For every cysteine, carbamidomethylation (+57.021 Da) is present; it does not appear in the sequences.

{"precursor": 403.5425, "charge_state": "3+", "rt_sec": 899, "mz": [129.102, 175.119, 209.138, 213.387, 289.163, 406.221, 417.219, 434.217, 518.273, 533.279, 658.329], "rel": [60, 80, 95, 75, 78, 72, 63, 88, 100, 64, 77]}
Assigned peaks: y1 at 175.119 | y2 at 289.163 | y3 at 417.219 | y4 at 518.273 | b4 at 434.217 | b5 at 533.279 | y6-H2O at 658.329 | a4 at 406.221
Peptide: GRGYVSATQNR
How sure: 99%
PTMs: none; Formula: C49H81N19O17; Mass error: -0.1 ppm; Intensity explained: 73%; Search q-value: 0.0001; Residues the ladder does not order: G1-Y4, S6-A7

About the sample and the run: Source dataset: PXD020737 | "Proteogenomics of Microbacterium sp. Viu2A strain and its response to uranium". Sample species: Microbacterium sp. Recorded for this sample: strain: Viu2A. Protease for the digest: trypsin. Acquired on Q Exactive HF.